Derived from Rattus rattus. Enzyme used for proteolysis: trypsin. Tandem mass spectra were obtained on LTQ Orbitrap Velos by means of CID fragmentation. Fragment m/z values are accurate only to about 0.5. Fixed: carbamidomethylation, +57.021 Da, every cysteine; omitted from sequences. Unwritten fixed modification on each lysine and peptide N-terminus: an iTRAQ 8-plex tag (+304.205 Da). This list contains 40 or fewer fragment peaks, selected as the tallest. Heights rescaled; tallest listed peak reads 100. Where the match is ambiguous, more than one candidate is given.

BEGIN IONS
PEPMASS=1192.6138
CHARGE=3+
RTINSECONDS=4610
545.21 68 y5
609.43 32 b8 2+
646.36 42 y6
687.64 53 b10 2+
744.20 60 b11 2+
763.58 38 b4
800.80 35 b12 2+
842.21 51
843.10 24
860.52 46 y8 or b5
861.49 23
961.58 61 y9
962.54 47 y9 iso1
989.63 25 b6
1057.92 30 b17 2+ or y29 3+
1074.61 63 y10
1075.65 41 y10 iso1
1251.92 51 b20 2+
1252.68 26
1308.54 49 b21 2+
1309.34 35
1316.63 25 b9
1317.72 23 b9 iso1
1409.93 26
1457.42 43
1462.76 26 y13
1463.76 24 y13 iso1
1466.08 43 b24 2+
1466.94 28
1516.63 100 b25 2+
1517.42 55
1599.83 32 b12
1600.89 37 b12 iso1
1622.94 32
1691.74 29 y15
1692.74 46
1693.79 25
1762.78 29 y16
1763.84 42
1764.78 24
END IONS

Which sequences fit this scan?
TRSNPENNVGLITLANDCEVLTTLTPDTGR (near certain, 99%)

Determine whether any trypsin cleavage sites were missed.
1, located after R2.